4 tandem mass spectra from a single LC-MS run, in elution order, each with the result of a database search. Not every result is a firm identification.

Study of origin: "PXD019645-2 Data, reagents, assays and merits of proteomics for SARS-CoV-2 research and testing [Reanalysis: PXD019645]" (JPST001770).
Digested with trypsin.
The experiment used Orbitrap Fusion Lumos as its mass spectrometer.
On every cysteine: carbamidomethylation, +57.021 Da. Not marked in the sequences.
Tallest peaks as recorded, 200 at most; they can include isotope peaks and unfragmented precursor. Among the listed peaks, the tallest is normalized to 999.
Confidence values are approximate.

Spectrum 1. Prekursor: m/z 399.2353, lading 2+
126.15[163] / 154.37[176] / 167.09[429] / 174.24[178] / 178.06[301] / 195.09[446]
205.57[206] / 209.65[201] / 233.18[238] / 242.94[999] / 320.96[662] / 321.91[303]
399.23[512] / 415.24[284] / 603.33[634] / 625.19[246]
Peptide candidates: unidentified

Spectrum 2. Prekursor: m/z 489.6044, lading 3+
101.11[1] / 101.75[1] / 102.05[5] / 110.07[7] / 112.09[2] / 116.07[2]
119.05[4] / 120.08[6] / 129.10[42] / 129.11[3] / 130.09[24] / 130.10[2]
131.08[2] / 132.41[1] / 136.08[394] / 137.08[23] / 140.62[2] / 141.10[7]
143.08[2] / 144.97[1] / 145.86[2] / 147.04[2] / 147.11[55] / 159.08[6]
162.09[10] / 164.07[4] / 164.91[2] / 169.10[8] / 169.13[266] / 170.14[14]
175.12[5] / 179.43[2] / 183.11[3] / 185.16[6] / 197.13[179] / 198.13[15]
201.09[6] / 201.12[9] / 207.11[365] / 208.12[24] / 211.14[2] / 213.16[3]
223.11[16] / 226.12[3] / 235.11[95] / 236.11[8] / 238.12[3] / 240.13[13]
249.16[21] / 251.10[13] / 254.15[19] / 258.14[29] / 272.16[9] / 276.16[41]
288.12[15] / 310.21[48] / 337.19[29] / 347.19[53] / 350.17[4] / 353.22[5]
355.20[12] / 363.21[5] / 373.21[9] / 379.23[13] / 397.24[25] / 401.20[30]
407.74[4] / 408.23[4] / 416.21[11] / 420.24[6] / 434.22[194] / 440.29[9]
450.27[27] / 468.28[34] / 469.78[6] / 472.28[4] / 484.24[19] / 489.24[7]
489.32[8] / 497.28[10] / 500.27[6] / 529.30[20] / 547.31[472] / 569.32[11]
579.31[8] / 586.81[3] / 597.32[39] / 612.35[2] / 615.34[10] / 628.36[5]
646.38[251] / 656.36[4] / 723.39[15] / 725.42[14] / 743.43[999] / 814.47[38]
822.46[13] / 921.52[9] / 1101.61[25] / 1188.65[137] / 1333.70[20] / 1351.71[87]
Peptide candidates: no peptide assigned

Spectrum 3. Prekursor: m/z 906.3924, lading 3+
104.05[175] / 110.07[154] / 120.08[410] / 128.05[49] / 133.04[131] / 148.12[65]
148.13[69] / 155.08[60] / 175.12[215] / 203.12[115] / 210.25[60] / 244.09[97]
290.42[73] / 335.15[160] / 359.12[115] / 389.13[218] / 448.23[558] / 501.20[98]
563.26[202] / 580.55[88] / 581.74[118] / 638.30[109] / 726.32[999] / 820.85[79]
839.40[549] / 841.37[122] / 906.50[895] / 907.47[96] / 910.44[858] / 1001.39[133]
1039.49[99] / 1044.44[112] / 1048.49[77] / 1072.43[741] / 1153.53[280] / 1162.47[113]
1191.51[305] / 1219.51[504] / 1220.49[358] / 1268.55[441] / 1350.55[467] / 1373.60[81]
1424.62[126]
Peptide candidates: none found

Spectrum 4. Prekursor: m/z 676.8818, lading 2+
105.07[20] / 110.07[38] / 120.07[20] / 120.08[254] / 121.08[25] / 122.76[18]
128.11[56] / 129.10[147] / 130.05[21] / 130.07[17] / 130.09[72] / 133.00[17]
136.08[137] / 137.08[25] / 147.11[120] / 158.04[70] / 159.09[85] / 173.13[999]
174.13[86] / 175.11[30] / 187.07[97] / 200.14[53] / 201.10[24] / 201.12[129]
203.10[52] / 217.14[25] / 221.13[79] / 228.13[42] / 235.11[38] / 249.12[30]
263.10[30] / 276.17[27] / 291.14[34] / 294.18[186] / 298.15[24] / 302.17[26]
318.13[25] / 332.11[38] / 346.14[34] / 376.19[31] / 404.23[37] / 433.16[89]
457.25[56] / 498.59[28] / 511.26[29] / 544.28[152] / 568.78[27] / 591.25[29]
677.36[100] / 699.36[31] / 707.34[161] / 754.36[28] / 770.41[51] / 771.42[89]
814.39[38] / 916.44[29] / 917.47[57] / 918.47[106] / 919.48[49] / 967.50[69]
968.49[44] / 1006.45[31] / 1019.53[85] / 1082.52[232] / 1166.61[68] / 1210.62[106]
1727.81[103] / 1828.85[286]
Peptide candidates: none found
Seems to contain ions of: SITTDDWKDFLYSYFK (3+, m/z 676.99): 147.11 = y1 | 201.12 = b2 | 294.18 = y2 | 302.17 = b3 | 457.25 = y3 | 544.28 = y4 | 707.34 = y5 | 967.50 = y7 | 1082.52 = y8 | 1210.62 = y9 | 1828.85 = y14